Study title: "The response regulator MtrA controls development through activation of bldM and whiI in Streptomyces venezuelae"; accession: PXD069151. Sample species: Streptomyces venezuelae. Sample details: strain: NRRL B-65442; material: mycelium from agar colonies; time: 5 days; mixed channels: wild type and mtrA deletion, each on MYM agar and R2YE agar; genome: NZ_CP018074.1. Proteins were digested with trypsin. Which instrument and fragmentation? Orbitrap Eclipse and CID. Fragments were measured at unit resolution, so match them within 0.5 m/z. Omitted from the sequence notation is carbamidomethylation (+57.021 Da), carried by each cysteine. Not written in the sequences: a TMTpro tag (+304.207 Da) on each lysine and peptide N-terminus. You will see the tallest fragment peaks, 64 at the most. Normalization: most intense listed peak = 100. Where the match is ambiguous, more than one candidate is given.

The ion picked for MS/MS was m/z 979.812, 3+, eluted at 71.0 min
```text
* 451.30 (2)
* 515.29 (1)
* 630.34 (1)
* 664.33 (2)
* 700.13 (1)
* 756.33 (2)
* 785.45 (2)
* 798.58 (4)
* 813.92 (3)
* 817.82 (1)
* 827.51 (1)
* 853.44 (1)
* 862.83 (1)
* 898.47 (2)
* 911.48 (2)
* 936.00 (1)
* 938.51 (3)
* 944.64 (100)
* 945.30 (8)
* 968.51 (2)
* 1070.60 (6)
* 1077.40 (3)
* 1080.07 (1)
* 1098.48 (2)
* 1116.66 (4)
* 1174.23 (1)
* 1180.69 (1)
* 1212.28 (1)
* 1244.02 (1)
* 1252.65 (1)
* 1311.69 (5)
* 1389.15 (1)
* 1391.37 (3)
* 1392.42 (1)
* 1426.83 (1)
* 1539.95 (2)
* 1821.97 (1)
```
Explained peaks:
- y8, 798.58
- y13, 1311.69
- y19, 1821.97
- y19++, 911.48
- y22++, 1077.40
- b5, 785.45
- b8, 1116.66
- b13++, 756.33
- b14++, 813.92
- b19++, 1070.60
Hits: {"SHAGQPSFPGGALDPEDGDPADGGLLR": "high, 90%"}
Share of listed intensity explained: 18% | Cleavages seen: 5 of 26 | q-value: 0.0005 | Organism: Streptomyces venezuelae | Observed mass: 2936.414 Da | Residues whose order the peaks leave open: S1-Q5, P6-F8, P9-L13, P15-D19, P20-R27